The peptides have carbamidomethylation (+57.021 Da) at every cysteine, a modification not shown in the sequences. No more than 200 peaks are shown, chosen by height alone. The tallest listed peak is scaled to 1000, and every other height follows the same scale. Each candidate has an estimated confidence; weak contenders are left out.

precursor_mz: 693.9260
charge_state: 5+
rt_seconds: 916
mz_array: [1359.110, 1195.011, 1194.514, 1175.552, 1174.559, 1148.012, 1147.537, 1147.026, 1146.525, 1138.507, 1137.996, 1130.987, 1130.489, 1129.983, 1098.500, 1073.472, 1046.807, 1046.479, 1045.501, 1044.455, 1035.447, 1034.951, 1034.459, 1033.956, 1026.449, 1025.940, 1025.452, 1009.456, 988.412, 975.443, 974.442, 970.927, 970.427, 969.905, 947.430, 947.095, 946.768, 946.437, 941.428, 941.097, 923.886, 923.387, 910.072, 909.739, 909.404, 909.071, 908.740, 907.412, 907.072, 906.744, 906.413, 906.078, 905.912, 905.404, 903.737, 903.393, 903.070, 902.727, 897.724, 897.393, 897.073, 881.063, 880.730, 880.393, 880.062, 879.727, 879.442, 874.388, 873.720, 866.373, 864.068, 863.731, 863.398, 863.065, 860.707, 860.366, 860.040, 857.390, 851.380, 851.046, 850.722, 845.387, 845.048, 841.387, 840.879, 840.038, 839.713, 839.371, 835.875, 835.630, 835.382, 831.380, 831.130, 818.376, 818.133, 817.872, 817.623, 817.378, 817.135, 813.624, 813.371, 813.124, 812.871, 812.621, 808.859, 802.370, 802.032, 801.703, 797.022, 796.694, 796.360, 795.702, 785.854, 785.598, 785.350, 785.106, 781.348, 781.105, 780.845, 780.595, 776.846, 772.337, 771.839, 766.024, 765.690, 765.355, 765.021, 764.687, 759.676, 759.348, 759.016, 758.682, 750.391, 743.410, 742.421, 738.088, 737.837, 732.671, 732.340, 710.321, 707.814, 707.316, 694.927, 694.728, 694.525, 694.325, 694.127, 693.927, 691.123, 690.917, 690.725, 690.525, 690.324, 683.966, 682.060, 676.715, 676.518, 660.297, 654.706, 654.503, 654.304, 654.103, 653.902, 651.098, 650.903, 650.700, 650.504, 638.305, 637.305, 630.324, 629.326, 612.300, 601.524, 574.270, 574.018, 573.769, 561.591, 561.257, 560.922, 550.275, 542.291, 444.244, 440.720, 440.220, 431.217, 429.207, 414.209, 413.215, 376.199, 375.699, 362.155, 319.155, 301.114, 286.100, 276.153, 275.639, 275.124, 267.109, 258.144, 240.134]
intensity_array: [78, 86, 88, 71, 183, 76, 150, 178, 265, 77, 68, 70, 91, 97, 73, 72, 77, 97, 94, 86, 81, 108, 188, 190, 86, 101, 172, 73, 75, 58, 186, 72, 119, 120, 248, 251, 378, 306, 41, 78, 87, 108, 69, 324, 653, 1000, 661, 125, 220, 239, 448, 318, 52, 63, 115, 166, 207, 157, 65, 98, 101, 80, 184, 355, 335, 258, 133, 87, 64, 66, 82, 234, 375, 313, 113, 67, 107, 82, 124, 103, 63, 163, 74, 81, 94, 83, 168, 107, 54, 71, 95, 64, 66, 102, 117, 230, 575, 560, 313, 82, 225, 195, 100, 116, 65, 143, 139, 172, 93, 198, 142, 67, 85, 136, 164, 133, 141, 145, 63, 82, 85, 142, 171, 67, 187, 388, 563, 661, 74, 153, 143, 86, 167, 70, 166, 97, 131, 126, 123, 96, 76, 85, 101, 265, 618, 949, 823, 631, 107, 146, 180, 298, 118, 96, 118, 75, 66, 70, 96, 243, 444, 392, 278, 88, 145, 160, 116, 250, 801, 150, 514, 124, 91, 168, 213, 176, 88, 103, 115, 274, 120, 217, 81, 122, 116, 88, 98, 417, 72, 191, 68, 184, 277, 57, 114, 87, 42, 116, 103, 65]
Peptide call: SLKN[Deamidated]GQISSEEPKQEEEREQGSDEISHHEK
Assignment confidence: strong, 95%
Also possible: none
Mods: deamidation on N4 | Theoretical neutral mass: 3464.5928 Da | Explained intensity: 61% | Cleavages seen: 21 of 29 | From protein: Caldesmon (CALD1, Q05682) | Taxon: Homo sapiens | Measured neutral mass: 3464.594 Da | Order taken from the database: G5-Q6, Q14-E15, E17-G21, S22-D23, E29-K30
Peak annotations: y23+++ isotope at 909.07; prec^5 2nd isotope at 694.33; prec^5 isotope at 694.13; y5 at 637.31; y19+++ at 764.69; y23+++ at 908.74; y23+++ 2nd isotope at 909.40; prec^5 at 693.93; prec^5 3rd isotope at 694.53; y19+++ isotope at 765.02; b6 at 629.33; b24+++ isotope at 906.41; y28^5 2nd isotope at 654.30; y3 at 413.22; y28^5 isotope at 654.10; y19+++ 2nd isotope at 765.36; y24+++ isotope at 946.77; b23+++ isotope at 863.40; y22+++ 2nd isotope at 880.39; y22+++ isotope at 880.06; y23+++ 3rd isotope at 909.74; b24+++ at 906.08; b23+++ at 863.07; y24+++ at 946.44; prec-NH3^5 at 690.53; y28^5 at 653.90; internal N[Deamidated]GQ at 301.11; y4 at 550.28; y19++ at 1146.53; y22+++ at 879.73; y24+++ 2nd isotope at 947.10; y5 isotope at 638.31; y24+++ 3rd isotope at 947.43; y28^5 3rd isotope at 654.50; b24+++ 2nd isotope at 906.74; b23+++ 2nd isotope at 863.73; b24+++ 3rd isotope at 907.07; b4 at 444.24; y6++ at 375.70; y17++ at 1033.96; y17++ isotope at 1034.46; y19+++ 3rd isotope at 765.69; y5++ at 319.16; y22+++ 3rd isotope at 880.73; b11 at 1174.56; prec-NH3^5 isotope at 690.73; y19++ isotope at 1147.03; y17-NH3++ at 1025.45; y6 at 750.39; b7 at 742.42; y19++ 2nd isotope at 1147.54; b6 isotope at 630.32; y7 at 879.44; y18+++ isotope at 732.67; b6-NH3 at 612.30; y18+++ at 732.34; y7++ at 440.22; prec-H2O^5 at 690.32; y7-H2O++ at 431.22; internal HE at 267.11; y14+++ at 560.92; y2 at 276.15; y14+++ isotope at 561.26; y2-H2O at 258.14; internal REQ at 414.21; y27+++ at 1046.48; y14++ at 840.88; b10 at 1045.50; y14+++ 2nd isotope at 561.59; internal KN[Deamidated]GQ at 429.21; y4++ at 275.64; b23+++ 3rd isotope at 864.07; y14++ isotope at 841.39; y7++ isotope at 440.72; y27+++ isotope at 1046.81; y29^5 isotope at 676.72; y6++ isotope at 376.20; b11 isotope at 1175.55; internal SHH at 362.16; b21+++ at 795.70; y29^5 at 676.52; y21+++ at 850.72; y15++ at 905.40; y15++ isotope at 905.91; internal HH at 275.12

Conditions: Sample organism: Homo sapiens. Conditions of this sample: material: saphenous vein tissue; clinical group: normal saphenous vein; extract: 0.5 M NaCl extract. The experiment used HCD for fragmentation.